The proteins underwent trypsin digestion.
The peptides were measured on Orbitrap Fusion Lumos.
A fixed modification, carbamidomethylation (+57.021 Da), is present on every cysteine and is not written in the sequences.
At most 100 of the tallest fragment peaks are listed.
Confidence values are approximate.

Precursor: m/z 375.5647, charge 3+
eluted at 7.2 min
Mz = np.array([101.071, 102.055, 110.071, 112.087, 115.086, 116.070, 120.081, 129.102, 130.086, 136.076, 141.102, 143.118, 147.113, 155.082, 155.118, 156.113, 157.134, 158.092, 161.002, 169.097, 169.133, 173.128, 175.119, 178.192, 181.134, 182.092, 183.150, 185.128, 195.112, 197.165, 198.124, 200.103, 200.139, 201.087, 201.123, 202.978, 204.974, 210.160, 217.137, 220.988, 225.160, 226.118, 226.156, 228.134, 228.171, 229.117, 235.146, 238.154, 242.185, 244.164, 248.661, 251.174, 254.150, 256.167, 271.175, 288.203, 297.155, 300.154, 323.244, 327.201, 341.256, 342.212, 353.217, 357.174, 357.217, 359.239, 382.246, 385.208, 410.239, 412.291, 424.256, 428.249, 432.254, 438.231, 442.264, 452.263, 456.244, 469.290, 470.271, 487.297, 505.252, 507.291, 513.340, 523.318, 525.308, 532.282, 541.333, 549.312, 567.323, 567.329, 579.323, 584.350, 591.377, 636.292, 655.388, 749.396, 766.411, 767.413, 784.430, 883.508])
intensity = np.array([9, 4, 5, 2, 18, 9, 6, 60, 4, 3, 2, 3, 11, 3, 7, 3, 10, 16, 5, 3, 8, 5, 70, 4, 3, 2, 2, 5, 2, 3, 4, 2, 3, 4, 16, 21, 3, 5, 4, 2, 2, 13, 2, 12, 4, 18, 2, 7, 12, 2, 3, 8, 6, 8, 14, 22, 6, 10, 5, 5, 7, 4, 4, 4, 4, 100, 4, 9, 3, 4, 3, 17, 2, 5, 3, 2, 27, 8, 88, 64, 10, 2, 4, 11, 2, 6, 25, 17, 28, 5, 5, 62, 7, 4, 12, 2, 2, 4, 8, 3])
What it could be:
- LKVEAPQALR (almost certain)
Modifications: none
Elemental formula: C50H89N15O14
Precursor error: +0.8 ppm
Bonds covered: 8 of 9
Stretches of unproven order: L1-K2
Peak assignments: 101.071 is immonium Q, 102.055 is immonium E, 112.087 is immonium R-NH3, 141.102 is AP-CO internal, 157.134 is AL-CO internal, 158.092 is y1-NH3, 169.097 is AP internal, 175.119 is y1, 185.128 is AL internal, 198.124 is PQ-CO internal, 200.103 is QA internal, 201.087 is EA internal, 201.123 is VE-CO internal, 225.160 is b2-NH3, 226.118 is PQ internal, 228.171 is KV internal, 229.117 is VE internal, 242.185 is b2, 288.203 is y2, 297.155 is APQ internal, 300.154 is VEA internal, 323.244 is b3-H2O, 341.256 is b3, 342.212 is y3-NH3, 359.239 is y3, 410.239 is b8-H2O²⁺, 428.249 is KVEA internal, 469.290 is y4-H2O, 470.271 is y4-NH3, 487.297 is y4, 513.340 is a5, 523.318 is b5-H2O, 541.333 is b5, 567.323 is y5-NH3, 584.350 is y5, 655.388 is y6, 766.411 is y7-H2O, 784.430 is y7, 883.508 is y8